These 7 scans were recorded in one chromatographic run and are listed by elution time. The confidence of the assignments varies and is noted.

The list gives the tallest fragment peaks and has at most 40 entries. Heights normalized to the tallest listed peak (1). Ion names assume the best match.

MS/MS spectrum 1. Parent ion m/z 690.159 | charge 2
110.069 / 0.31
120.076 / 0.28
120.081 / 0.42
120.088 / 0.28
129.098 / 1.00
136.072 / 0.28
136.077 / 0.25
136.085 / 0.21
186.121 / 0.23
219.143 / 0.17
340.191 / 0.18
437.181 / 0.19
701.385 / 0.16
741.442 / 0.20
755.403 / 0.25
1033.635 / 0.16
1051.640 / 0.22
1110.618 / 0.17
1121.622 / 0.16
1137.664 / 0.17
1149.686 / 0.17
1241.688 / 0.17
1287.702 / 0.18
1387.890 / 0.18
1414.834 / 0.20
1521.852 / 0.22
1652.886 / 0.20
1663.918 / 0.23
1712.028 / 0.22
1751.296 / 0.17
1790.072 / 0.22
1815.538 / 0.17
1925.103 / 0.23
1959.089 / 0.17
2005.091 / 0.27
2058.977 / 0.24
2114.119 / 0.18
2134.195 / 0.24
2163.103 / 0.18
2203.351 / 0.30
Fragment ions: no ion series assigned
Peptide: none found

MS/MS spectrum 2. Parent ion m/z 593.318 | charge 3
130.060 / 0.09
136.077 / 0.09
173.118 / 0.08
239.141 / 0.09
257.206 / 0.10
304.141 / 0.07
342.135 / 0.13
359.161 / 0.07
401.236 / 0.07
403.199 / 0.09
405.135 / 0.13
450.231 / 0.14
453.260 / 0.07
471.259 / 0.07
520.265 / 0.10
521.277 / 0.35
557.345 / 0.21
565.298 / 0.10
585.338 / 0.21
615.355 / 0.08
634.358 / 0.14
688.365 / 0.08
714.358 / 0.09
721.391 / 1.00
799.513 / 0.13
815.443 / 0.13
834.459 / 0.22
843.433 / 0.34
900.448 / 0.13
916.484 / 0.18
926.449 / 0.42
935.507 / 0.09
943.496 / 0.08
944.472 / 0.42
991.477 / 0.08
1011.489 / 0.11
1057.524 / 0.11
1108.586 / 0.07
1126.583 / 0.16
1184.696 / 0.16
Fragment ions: y4 = 450.23, y5 = 521.28, y6 = 634.36, y7 = 721.39, y8 = 834.46, y9 = 935.51, b3 = 359.16, b5 = 585.34, b6 = 714.36, b7 = 843.43, b8 = 944.47, b9 = 1057.52, b3-NH3 = 342.14, b8-H2O = 926.45, b9-H2O++ = 520.27, b10-H2O = 1126.58, SIAM internal = 403.20
Peptide: SDRLIEETISIAMATK
Match confidence: almost certain
Modified residues: none
Calculated monoisotopic mass: 1776.9292 Da
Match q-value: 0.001
Organism: Homo sapiens

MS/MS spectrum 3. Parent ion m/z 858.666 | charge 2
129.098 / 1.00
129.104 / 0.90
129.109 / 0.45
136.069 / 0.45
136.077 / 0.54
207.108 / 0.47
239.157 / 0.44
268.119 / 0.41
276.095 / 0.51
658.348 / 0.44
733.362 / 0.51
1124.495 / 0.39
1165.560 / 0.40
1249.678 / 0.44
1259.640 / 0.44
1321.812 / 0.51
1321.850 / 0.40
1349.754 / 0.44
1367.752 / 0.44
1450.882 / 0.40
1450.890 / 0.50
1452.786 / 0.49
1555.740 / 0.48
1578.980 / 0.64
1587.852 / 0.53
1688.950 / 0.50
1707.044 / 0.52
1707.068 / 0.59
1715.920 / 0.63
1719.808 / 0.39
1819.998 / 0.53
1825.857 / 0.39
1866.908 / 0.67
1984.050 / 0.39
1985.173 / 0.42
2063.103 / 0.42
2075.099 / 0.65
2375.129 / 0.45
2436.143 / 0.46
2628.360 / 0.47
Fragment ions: no ion series assigned
Peptide: not identified

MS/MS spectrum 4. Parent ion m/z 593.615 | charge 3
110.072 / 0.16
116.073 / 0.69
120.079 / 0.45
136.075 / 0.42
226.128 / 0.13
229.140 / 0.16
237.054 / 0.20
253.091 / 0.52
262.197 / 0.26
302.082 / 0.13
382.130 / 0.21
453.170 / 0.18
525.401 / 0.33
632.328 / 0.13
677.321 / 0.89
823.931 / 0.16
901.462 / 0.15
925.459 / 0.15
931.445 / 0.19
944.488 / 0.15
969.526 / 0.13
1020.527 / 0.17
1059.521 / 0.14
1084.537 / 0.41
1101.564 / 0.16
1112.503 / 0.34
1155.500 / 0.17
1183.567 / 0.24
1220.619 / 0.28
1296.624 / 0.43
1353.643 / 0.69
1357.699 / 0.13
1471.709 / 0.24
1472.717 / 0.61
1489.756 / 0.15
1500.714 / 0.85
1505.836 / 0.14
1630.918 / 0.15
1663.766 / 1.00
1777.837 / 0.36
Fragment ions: y1 = 116.07, b2 = 253.09, b3 = 382.13, b4 = 453.17, b9 = 1112.50, b10 = 1183.57, b11 = 1296.62, b12 = 1353.64, b12++ = 677.32, b13 = 1500.71, b14 = 1663.77, a13 = 1472.72, imm. H = 110.07, imm. F = 120.08, imm. Y = 136.08
Peptide: DHEATLRCWALGFYP
Match confidence: almost certain
Modified residues: none
Calculated monoisotopic mass: 1777.8246 Da
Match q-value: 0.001

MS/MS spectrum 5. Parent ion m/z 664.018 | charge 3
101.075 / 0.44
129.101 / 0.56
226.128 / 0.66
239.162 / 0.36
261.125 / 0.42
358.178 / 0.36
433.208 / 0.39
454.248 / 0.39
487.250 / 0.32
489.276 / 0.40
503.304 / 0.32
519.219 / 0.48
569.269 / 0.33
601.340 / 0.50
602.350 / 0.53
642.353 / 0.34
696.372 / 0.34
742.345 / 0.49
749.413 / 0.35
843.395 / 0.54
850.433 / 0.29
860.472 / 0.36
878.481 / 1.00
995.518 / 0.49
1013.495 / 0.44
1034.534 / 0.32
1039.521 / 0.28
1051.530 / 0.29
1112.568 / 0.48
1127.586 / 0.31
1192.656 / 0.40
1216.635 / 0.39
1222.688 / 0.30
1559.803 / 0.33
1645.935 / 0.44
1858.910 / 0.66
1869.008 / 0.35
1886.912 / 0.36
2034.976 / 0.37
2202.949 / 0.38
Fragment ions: y4 = 489.28, y5 = 602.35, y6 = 749.41, y7 = 878.48, y9 = 1034.53, b6 = 742.35, b7 = 843.40, b9 = 1013.50, b10 = 1112.57, b16 = 1858.91, b9-H2O = 995.52, GVEF internal = 433.21
Peptide: DTQLFHTIGVEFLNKDL
Match confidence: almost certain
Modified residues: none
Calculated monoisotopic mass: 1989.0207 Da
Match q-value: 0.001
Organism: Homo sapiens

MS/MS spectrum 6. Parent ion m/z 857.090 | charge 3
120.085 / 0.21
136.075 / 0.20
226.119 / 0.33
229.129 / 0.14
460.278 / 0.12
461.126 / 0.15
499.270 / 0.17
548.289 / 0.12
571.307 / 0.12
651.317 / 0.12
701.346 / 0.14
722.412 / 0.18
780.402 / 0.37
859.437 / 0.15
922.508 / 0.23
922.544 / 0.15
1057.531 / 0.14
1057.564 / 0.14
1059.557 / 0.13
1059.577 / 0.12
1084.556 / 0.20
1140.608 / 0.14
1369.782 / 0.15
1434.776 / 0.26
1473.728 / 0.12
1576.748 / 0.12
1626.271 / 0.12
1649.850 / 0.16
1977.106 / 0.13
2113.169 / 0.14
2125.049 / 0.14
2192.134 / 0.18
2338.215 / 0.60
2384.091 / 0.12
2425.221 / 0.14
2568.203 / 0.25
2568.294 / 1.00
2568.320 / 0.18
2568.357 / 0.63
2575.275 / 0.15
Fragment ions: y4 = 460.28, y6 = 722.41, y8 = 922.51, y10 = 1140.61, y18++ = 1057.56, y20+++ = 780.40, b13 = 1576.75, imm. Y = 136.08
Peptide: DDPQSSWDRVKDFATVYVEAIK
Match confidence: highly likely
Modified residues: none
Calculated monoisotopic mass: 2568.2496 Da
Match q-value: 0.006
Organism: Bos taurus

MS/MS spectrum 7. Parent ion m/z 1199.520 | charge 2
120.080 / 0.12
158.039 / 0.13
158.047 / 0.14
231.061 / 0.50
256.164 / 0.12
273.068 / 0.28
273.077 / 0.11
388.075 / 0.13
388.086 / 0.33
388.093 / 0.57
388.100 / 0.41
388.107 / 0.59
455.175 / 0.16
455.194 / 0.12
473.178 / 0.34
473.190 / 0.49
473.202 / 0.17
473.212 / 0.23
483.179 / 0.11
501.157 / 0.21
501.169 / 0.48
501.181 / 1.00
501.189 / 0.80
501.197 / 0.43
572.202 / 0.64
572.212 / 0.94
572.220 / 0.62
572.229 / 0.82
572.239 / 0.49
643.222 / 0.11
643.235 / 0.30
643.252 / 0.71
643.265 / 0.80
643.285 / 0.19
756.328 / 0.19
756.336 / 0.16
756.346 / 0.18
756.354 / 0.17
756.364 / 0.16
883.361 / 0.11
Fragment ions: y9 = 883.36, b1 = 158.05, b2 = 273.07, b3 = 388.10, b4 = 501.18, b5 = 572.22, b6 = 643.25, b7 = 756.35, y2-H2O = 231.06, b4-H2O = 483.18, a4 = 473.19, IAA internal = 256.16, imm. F = 120.08
Peptide: (ac)-DDDIAALVVDNGSGMCKAGFAGDD
Match confidence: highly likely
Modified residues: acetylation on the N-terminus
Calculated monoisotopic mass: 2397.0101 Da
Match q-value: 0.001
Organism: Homo sapiens

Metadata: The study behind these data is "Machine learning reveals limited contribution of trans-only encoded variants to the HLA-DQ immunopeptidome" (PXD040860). The sample originates from Homo sapiens. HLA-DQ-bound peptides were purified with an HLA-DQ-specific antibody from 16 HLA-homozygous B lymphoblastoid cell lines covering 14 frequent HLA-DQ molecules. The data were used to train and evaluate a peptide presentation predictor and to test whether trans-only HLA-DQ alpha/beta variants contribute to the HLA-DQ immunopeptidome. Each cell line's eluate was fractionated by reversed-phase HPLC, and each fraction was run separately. The samples were not digested with a protease. Measurements were performed with TripleTOF 5600 as the instrument.